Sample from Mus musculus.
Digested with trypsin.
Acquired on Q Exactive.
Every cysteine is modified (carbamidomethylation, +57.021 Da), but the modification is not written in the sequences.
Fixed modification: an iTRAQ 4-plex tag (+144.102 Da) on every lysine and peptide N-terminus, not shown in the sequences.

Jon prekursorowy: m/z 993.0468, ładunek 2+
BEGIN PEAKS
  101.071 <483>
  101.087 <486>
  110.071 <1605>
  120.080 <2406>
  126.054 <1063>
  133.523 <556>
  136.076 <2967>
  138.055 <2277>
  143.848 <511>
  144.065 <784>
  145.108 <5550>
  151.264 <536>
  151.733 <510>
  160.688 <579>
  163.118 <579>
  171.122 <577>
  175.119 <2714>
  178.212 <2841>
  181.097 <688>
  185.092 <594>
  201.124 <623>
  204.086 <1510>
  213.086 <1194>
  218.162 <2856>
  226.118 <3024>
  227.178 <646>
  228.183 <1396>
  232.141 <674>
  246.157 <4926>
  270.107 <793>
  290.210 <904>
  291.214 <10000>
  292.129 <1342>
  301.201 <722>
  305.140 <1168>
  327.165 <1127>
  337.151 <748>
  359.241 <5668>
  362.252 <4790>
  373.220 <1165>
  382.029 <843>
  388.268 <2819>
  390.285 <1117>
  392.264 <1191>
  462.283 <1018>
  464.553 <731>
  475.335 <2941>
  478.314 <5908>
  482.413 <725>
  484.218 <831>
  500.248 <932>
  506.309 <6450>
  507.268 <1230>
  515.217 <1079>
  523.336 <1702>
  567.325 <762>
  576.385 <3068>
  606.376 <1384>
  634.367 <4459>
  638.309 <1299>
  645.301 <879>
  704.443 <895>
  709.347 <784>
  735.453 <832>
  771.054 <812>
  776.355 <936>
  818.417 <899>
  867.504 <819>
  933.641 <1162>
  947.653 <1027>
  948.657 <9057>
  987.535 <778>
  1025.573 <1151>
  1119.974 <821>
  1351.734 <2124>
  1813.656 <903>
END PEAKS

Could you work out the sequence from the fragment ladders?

The precursor at m/z 993.0468 with charge 2+ has a neutral mass of 1984.079 Da.

y series, read from the C-terminus, beginning at water plus a proton (19.018):
y1 291.214: +272.196 = K(+144.10)
y2 362.252: +71.038 = A
y3 475.335: +113.083 = L/I
y4 576.385: +101.050 = T
y5 704.443: +128.058 = Q
y6 867.504: +163.061 = Y
y8 1025.573: +158.069 = tentatively A + S, or G + T, order unknown
y? 1351.734: +326.161 = a gap of unknown composition
From: last y ion; to: whole peptide (MH+); difference: 633.35 = a gap of unknown composition

Reading from the N-terminal end, the b series starts at a proton (1.007):
b1 246.157: +245.150 = T with the terminal +144.10
b2 359.241: +113.084 = L/I
b3 506.309: +147.068 = F
b4 634.367: +128.058 = Q

Result: TLFQ<326.161><158.069>YQTLAK, incomplete where a mass is shown. Each L may be isoleucine.

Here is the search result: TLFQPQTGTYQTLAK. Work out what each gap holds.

326.161 Da is PQT, whose residues add up to 326.159.
158.069 Da is GT, whose residues add up to 158.069.
The whole peptide comes to 1984.087 Da, against 1984.079 measured.

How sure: 0.99
Labelled peaks: 101.071 -> immonium Q | 120.080 -> immonium F | 136.076 -> immonium Y | 145.108 -> intact tag | 218.162 -> a1+ | 226.118 -> internal QP | 246.157 -> b1+ | 291.214 -> y1+ | 292.129 -> internal YQ | 327.165 -> internal PQT | 359.241 -> b2+ | 362.252 -> y2+ | 475.335 -> y3+ | 478.314 -> a3+ | 506.309 -> b3+ | 576.385 -> y4+ | 606.376 -> a4+ | 634.367 -> b4+ | 704.443 -> y5+ | 867.504 -> y6+ | 1025.573 -> y8+ | 1351.734 -> y11+